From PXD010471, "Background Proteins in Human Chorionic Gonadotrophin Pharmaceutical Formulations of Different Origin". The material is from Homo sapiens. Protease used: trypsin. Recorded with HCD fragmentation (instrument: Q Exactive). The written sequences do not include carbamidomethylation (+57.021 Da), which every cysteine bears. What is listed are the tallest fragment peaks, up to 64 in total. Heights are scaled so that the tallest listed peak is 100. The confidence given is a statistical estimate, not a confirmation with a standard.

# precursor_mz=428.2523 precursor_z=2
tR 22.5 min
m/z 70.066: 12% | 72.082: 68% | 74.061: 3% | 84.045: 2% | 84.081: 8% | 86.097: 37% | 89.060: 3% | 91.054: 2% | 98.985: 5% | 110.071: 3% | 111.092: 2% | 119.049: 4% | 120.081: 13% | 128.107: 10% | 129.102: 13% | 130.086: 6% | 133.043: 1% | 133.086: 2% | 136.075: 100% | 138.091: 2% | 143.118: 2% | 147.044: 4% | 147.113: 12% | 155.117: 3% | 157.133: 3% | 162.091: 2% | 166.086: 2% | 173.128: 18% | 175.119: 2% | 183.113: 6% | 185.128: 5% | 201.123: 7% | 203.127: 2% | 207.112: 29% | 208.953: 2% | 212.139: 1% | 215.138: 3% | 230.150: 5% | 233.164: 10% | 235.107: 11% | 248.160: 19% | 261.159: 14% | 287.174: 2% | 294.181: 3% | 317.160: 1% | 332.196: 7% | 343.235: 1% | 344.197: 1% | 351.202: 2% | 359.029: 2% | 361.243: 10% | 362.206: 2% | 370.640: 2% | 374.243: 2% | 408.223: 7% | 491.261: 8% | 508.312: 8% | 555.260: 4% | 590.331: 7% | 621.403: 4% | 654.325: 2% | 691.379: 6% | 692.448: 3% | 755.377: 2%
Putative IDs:
- YAIFLTK | 99%
Modifications: none | Formula: C43H66N8O10 | Mass error: -0.2 ppm | Cleavages seen: 5 of 6 | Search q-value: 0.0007 | Protein match: Protein AMBP (AMBP, P02760) | Position in protein: 130-136 | Neutral mass: 854.490 Da | Cleavage: one end was not made by the enzyme | Order taken from the database: Y1-A2
Ions assigned: {"74.061": "immonium T", "84.081": "immonium K-NH3", "86.097": "immonium L/I", "120.081": "immonium F", "129.102": "y1-H2O", "130.086": "y1-NH3", "136.075": "immonium Y", "147.113": "y1", "157.133": "internal-AI-CO", "185.128": "internal-AI", "207.112": "a2", "215.138": "internal-LT", "230.150": "y2-H2O", "233.164": "internal-IF-CO", "235.107": "b2", "248.160": "y2", "261.159": "internal-IF", "332.196": "internal-AIF", "343.235": "y3-H2O", "344.197": "internal-FLT-H2O", "361.243": "y3", "362.206": "internal-FLT", "374.243": "internal-IFL", "508.312": "y4", "590.331": "b5-H2O", "691.379": "b6-H2O"}